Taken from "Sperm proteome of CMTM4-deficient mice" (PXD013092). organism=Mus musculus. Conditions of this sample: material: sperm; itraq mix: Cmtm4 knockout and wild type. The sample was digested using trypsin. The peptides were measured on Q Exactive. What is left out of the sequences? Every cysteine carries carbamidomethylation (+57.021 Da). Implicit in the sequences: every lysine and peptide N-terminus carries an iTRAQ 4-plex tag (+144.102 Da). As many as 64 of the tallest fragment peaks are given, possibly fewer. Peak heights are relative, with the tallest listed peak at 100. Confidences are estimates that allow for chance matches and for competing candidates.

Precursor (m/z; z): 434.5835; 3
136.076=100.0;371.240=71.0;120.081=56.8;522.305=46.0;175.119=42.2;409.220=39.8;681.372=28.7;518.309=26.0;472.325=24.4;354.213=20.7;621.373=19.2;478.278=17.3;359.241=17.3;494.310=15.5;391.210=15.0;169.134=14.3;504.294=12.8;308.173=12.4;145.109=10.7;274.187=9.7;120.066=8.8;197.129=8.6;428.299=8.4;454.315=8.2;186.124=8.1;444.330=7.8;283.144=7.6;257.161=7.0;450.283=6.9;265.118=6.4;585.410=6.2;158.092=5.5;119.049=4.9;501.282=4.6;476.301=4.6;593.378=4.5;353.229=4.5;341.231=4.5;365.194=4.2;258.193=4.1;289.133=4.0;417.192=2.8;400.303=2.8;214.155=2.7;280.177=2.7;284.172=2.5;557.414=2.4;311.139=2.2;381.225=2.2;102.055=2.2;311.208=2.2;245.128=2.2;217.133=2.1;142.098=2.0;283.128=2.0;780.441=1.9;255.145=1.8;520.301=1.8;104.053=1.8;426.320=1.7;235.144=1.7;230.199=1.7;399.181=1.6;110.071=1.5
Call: YTIVYFPVR
Conf.: 0.99
Lower-ranked matches: none in contention
Precursor mass error: -1.1 ppm
Matched intensity: 78%
Bonds covered: 8 of 8
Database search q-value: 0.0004
Source protein: Glutathione S-transferase P 1 (Gstp1, P19157)
Location: 4-12
Species: Mus musculus
Annotation:
136.076,imm. Y
371.240,y3+
120.081,imm. F
522.305,b3+
175.119,y1+
409.220,b2+
681.372,y5+
518.309,y4+
354.213,y3-NH3+
621.373,b4+
494.310,a3+
391.210,b2-H2O+
169.134,internal-PV-CO
504.294,b3-H2O+
308.173,b1+
145.109,intact tag
274.187,y2+
197.129,internal-PV
186.124,y3++
283.144,internal-YF-CO
257.161,y2-NH3+
158.092,y1-NH3+
501.282,y4-NH3+
593.378,a4+
353.229,y3-H2O+
280.177,a1+
311.139,internal-YF
381.225,a2+
245.128,internal-FP
217.133,internal-FP-CO
780.441,y6+